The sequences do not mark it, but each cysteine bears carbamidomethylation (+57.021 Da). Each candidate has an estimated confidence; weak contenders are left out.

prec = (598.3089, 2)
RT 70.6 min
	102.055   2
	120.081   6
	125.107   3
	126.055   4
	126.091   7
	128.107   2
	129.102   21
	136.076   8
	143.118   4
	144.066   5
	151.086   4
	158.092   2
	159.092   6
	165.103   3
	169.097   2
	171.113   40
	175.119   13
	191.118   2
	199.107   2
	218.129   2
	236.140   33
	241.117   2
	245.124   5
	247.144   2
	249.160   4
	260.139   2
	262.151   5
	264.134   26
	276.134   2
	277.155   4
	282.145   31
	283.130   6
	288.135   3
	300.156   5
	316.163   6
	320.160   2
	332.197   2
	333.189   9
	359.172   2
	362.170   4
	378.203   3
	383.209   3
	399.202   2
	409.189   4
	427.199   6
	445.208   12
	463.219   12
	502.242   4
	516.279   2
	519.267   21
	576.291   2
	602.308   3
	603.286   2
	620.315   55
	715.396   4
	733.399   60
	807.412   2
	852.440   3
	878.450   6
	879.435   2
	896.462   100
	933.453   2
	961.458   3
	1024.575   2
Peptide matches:
* (ac)-EKYLTWASR | 99%
Calculated monoisotopic mass: 1194.6033 Da; Precursor mass error: -0.1 ppm; Matched intensity: 66%; Bonds covered: 7 of 8
Peak labels: 102.06 [Imm-E] | 136.08 [Imm-Y] | 144.07 [a1] | 158.09 [y1-NH3] | 159.09 [Imm-W] | 175.12 [y1] | 245.12 [y2-NH3] | 249.16 [YL-CO internal] | 260.14 [y4²⁺] | 262.15 [y2] | 277.16 [YL internal] | 282.15 [b2-H2O] | 283.13 [b2-NH3] | 288.14 [TW internal] | 300.16 [b2] | 316.16 [y3-NH3] | 333.19 [y3] | 359.17 [TWA internal] | 378.20 [YLT internal] | 445.21 [b3-H2O] | 463.22 [b3] | 502.24 [y4-NH3] | 519.27 [y4] | 602.31 [y5-H2O] | 603.29 [y5-NH3] | 620.32 [y5] | 715.40 [y6-H2O] | 733.40 [y6] | 878.45 [y7-H2O] | 879.44 [y7-NH3] | 896.46 [y7]

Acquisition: Sampled organism(s): Homo sapiens. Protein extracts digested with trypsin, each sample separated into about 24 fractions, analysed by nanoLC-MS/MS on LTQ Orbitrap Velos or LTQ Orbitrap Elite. The protein sample was treated with trypsin for digestion. MS2 fragmentation method: HCD.